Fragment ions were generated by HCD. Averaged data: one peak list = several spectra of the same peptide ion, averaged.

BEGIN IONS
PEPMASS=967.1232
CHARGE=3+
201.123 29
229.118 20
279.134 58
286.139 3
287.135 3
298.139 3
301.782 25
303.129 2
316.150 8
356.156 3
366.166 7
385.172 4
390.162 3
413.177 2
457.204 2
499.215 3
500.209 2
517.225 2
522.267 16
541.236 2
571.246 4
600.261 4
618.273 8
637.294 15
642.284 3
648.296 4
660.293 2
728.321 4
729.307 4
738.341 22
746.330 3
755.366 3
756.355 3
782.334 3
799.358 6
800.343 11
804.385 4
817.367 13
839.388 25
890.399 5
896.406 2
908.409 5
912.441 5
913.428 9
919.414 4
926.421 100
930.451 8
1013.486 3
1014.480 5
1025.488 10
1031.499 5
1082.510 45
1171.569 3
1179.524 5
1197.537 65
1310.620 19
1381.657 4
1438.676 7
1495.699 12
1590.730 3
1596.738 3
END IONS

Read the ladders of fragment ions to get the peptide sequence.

Taking the precursor at m/z 967.1232 with its charge of 3+, we get a neutral mass of 2898.348 Da.

Start at 19.018 (water plus a proton) and follow the y series from the C-terminus:
y2 279.134: +260.116 = possibly L/I + M(+15.99), or P + Y
y3 366.166: +87.032 = S
y4 522.267: +156.101 = R
y5 637.294: +115.027 = D
y6 738.341: +101.047 = T
y7 839.388: +101.047 = T
y8 926.421: +87.033 = S
y9 1025.488: +99.067 = V
y10 1082.510: +57.022 = G
y11 1197.537: +115.027 = D
y12 1310.620: +113.083 = L/I
y13 1381.657: +71.037 = A
y14 1438.676: +57.019 = G
y15 1495.699: +57.023 = G
y16 1596.738: +101.039 = T
MH+ minus the last y ion: 1302.62 = an unassigned stretch

b ions read from the N-terminal end; the starting point is a proton (1.007):
b2 229.118: +228.111 = possibly D + L/I, or E + V, or M + P
b3 316.150: +87.032 = S
b5 517.225: +201.075 = possibly N + S
b6 618.273: +101.048 = T
b7 746.330: +128.057 = Q
b8 817.367: +71.037 = A
b9 930.451: +113.084 = L/I
b10 1031.499: +101.048 = T

b 1031.499 plus y 1596.738 differs from the neutral mass plus two protons by 272.13 = an unassigned stretch

Putting the steps together: {228.111}S{201.075}TQALT{272.13}TGGALDGVSTTDRS{260.116}. This is not a full sequence. Leu and Ile weigh the same, so both are written L.

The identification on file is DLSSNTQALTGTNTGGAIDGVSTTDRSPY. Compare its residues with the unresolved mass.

228.111: DL, 228.111 by calculation
201.075: SN, 201.075 by calculation
272.13: GTN, 272.112 by calculation
260.116: PY, 260.116 by calculation
Calculated mass 2898.348 Da; observed 2898.348 Da.

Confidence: 0.99
Peak assignments:
279.134 y2
366.166 y3
522.267 y4
637.294 y5
738.341 y6
839.388 y7
926.421 y8
1025.488 y9
1082.510 y10
1197.537 y11
1310.620 y12
1381.657 y13
1438.676 y14
1495.699 y15
1596.738 y16
229.118 b2
316.150 b3
517.225 b5
618.273 b6
746.330 b7
817.367 b8
930.451 b9
1031.499 b10
908.409 y8-H2O
1179.524 y11-H2O
298.139 b3-H2O
385.172 b4-H2O
499.215 b5-H2O
600.261 b6-H2O
728.321 b7-H2O
729.307 b7-NH3
799.358 b8-H2O
800.343 b8-NH3
912.441 b9-H2O
913.428 b9-NH3
1013.486 b10-H2O
1014.480 b10-NH3
201.123 a2
286.139 int IDG
287.135 int TGGA
303.129 int SNT
390.162 int SSNT
500.209 b5-H2O 13C